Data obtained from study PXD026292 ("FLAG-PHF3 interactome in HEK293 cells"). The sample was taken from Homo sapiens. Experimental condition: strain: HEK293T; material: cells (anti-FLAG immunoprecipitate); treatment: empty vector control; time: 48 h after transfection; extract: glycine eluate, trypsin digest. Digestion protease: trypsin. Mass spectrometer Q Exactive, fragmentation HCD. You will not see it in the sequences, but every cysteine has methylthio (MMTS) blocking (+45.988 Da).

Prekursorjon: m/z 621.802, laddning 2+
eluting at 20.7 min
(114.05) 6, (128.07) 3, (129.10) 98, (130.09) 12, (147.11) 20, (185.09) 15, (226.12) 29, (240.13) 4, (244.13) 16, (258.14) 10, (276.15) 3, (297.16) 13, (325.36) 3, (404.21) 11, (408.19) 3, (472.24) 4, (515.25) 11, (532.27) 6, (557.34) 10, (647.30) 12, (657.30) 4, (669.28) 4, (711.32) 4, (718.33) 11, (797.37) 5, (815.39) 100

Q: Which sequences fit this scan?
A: (ac)-AADKPADQGAEK (99%)

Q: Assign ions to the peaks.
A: y1 +K at 147.11, y2 +E at 276.15, y4 +GA at 404.21, y5 +Q at 532.27, y6 +D at 647.30, y7 +A at 718.33, y8 +P at 815.39, y8(2+) at 408.19, y9(2+) +K at 472.24, b1 +(ac)-A at 114.05, b2 +A at 185.09, b7 at 711.32, y1-18 at 129.10, y1-17 at 130.09, y2-18 at 258.14, y5-17 at 515.25, y8-18 at 797.37, DK internal at 244.13

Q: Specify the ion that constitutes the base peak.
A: Peak m/z 815.39 -> y8: the last 8 residues (PADQGAEK), charge 1+.